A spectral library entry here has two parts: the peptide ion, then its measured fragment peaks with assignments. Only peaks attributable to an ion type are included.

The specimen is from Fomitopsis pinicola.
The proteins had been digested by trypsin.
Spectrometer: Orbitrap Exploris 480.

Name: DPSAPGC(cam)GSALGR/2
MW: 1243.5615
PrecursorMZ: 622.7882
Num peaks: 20
155.082 2 int PG
175.119 2 y1
185.092 10 a2
195.076 5 b2-H2O
213.087 10 b2
282.108 43 b3-H2O
300.119 15 b3
315.111 3 int PGC(cam)
343.158 2 a4
353.145 16 b4-H2O
371.157 5 b4
437.712 21 y9²⁺
473.232 2 y10²⁺
560.313 6 y6
720.346 6 y7
777.364 13 y8
857.397 4 y9-NH3
874.418 100 y9
945.451 10 y10
1032.486 11 y11
Est. probability: 0.99

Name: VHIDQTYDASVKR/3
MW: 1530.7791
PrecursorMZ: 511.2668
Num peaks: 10
136.075 100 imm(Y)
175.119 36 y1
237.134 52 b2
245.159 16 y4²⁺
303.216 12 y2
489.313 31 y4
560.355 36 y5
675.381 62 y6
838.432 17 y7
939.490 14 y8
Est. probability: 0.99